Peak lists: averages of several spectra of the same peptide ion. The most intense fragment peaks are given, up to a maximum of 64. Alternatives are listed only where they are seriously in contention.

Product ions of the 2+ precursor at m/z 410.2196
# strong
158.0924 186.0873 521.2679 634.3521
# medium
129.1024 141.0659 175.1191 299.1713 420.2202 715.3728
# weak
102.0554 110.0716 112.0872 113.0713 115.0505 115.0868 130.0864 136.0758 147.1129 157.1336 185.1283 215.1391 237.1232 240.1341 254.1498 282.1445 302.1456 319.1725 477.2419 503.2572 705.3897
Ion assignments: 175.1191 y1+ +R, 319.1725 y3+ +GS, 420.2202 y4+ +T, 521.2679 y5+ +T, 634.3521 y6+ +I, 705.3897 y7+ +A, 186.0873 b2+ +NA, 299.1713 b3+ +I, 302.1456 y3-NH3+, 503.2572 y5-H2O+, 282.1445 b3-NH3+, 158.0924 a2+, 157.1336 int AI-CO, 185.1283 int AI, 215.1391 int IT, 112.0872 immonium R-NH3
Potential peptides:
1. NAITTGSR: 0.99
Modifications: none
Elemental formula: C32H58N12O13
Calculated mass: 818.4246 Da
Bonds covered: 6 of 7
Protein match: Putative selenoprotein YdfZ (ydfZ, P64463)
Residues: 9-16
Species: Escherichia coli

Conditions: The sample was sourced from Escherichia coli. Ion dissociation was performed by HCD.